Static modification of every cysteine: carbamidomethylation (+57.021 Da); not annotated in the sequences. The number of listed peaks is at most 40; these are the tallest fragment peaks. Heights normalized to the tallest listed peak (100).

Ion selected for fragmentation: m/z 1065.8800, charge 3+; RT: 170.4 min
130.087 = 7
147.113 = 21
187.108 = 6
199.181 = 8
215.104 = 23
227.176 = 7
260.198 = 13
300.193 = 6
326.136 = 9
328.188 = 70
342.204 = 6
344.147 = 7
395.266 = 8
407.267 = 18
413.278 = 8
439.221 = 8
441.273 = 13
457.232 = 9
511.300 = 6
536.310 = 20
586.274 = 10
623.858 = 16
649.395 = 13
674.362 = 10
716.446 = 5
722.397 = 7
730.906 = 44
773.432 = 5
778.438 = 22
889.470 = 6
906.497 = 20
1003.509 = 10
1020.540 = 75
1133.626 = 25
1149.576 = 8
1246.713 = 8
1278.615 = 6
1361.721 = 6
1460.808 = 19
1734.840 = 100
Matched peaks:
m/z 130.087: y1-NH3
m/z 147.113: y1
m/z 187.108: a2
m/z 199.181: int LL-CO
m/z 215.104: b2
m/z 227.176: int LL
m/z 260.198: y2
m/z 328.188: int VDL
m/z 342.204: int VEL
m/z 407.267: y3
m/z 441.273: int VDLL
m/z 536.310: y4
m/z 623.858: y10++
m/z 649.395: y5
m/z 722.397: y12-NH3++
m/z 730.906: y12++
m/z 778.438: y6
m/z 889.470: y7-NH3
m/z 906.497: y7
m/z 1003.509: y8-NH3
m/z 1020.540: y8
m/z 1133.626: y9
m/z 1149.576: b10
m/z 1246.713: y10
m/z 1278.615: b11
m/z 1460.808: y12
Peptide: DVDNAYMIKVELQSKVDLLNQEIEFLK isolated at M+1
Confidence: 60%
Lower-ranked matches: DVDNAYMIKVELQ[+0.9840]SKVDLLNQEIEFLK (30%)
Protein: Keratin, type II cytoskeletal 2 epidermal (KRT2, P35908) | Protein positions: 288-314 | Species: Homo sapiens | Observed mass: 3194.618 Da (M+1 peak)

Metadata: This sample is of Homo sapiens origin. The protease used was trypsin. MS2 fragmentation method: HCD.